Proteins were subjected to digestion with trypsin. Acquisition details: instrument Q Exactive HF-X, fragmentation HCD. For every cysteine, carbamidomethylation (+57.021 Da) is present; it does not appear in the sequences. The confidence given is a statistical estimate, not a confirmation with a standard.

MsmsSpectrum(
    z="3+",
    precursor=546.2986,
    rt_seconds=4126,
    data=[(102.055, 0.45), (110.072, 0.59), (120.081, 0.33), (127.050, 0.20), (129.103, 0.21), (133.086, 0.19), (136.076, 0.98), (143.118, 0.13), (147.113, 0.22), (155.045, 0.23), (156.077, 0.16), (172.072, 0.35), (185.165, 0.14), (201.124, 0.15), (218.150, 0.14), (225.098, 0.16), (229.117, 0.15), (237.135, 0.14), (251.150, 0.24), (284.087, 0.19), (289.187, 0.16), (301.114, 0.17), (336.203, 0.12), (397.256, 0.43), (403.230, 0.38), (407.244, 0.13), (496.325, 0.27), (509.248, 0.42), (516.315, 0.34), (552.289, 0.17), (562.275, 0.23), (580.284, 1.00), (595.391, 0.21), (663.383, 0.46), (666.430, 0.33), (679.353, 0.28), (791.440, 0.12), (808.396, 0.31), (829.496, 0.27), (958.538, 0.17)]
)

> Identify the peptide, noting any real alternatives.
HSGVGAAVEYAVVHLK
How sure: 0.99

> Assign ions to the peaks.
102.055 imm. E; 110.072 imm. H; 129.103 y1-H2O; 136.076 imm. Y; 147.113 y1; 201.124 int(VE-CO); 225.098 b2; 229.117 int(VE); 237.135 int(VH); 251.150 int(HL); 336.203 int(VVH); 397.256 y3; 407.244 int(AVVH); 496.325 y4; 509.248 b6; 552.289 a7; 562.275 b7-H2O; 580.284 b7; 595.391 y5; 666.430 y6; 679.353 b8; 808.396 b9; 829.496 y7; 958.538 y8

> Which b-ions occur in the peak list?
b2, b6, b7, b8 and b9.